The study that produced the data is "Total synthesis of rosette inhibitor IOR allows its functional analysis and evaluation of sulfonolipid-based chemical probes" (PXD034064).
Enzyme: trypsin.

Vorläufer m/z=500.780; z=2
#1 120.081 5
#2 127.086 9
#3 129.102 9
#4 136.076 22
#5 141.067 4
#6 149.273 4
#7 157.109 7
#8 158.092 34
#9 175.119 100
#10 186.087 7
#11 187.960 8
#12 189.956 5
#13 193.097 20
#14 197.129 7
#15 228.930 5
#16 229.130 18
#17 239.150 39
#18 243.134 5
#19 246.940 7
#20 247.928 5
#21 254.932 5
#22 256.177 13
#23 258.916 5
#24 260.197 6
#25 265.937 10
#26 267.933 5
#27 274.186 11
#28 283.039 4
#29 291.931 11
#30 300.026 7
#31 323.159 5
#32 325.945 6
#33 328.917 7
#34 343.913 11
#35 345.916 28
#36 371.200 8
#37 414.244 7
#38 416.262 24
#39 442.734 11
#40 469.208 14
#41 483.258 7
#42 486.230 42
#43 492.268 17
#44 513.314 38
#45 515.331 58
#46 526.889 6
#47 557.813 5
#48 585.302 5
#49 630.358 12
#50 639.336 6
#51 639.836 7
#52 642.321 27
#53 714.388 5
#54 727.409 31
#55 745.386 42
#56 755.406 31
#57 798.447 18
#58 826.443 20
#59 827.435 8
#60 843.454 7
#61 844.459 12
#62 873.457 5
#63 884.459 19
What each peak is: [(175.119, "y1"), (515.331, "y5"), (486.230, "b4"), (745.386, "y7"), (239.150, "b2-NH3"), (158.092, "y1-NH3"), (727.409, "a7"), (755.406, "b7"), (642.321, "b6"), (416.262, "y4"), (826.443, "b8"), (884.459, "y8-NH3"), (798.447, "a8"), (229.130, "y2-NH3"), (492.268, "precursor-NH3^2"), (469.208, "b4-NH3"), (256.177, "b2"), (630.358, "y6"), (442.734, "y8-NH3^2"), (371.200, "b3"), (157.109, "y1-H2O"), (585.302, "b5")]
Best hit: VRDDVGLAR - confident
Formula: C41H73N15O14 | Cleavages seen: 7 of 8 | Protein's organism: Salpingoeca rosetta | Order not fixed by the main ion series: V1-R2